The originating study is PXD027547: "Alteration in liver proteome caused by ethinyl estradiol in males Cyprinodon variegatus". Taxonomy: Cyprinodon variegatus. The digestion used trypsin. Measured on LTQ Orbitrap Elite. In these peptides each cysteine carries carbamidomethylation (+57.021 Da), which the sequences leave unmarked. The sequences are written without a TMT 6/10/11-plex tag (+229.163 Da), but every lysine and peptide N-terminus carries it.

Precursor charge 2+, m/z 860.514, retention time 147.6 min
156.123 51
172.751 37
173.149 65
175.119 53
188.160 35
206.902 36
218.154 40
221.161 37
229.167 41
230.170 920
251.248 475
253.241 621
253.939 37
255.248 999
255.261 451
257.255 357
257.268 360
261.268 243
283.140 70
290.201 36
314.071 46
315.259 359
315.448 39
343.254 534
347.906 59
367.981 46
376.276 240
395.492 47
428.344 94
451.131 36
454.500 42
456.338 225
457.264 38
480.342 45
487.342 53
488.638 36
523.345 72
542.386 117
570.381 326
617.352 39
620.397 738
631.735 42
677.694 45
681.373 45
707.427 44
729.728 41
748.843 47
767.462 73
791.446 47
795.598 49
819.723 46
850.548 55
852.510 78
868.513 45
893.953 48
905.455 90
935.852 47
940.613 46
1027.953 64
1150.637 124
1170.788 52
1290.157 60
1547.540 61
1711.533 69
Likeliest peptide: LINPGQTFPFK (confident, 99%)
Modifications: only the fixed ones
Intensity explained: 43%
Cleavages seen: 8 of 10
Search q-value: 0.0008
Source protein: Deoxyribonuclease-2-alpha (A0A3Q2EH83)
Organism: Cyprinodon variegatus
Stretches of unproven order: P4-Q6
Annotation: 376.276 y1 +K; 523.345 y2 +F; 620.397 y3 +P; 767.462 y4 +F; 868.513 y5 +T; 1150.637 y8 +PGQ; 343.254 b1 +L; 456.338 b2 +I; 570.381 b3 +N; 852.510 b6 +PGQ; 707.427 b5-NH3; 315.259 a1; 428.344 a2; 542.386 a3; 283.140 PGQ internal; 230.170 tag ion